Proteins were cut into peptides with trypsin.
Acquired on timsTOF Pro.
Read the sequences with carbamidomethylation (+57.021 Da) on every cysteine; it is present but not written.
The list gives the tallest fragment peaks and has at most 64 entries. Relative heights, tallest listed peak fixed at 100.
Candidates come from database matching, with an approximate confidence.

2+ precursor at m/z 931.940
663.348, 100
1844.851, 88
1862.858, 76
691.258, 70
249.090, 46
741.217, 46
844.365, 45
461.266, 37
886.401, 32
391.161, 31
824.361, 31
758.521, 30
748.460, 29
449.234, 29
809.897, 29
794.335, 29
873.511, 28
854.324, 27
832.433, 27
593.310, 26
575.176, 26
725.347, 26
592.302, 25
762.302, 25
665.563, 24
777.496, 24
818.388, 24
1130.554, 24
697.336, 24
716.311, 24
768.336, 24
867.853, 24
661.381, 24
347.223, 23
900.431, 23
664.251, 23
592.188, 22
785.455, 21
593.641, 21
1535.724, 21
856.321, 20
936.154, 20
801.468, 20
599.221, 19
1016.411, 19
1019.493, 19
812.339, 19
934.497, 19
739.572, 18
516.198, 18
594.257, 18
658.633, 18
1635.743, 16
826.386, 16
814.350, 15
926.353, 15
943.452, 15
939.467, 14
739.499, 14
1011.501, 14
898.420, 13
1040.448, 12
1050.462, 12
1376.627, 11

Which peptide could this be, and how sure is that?
NITGTDNQVEQAMNSLK
Confidence in the match: firm, 99%

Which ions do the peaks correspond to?
347.223 [y3], 461.266 [y4], 592.302 [y5], 663.348 [y6], 716.311 [b7], 818.388 [y15²⁺], 844.365 [b8], 943.452 [b9], 1019.493 [y9], 1130.554 [y10-NH3], 1376.627 [y12], 1635.743 [y15], 1862.858 [precursor]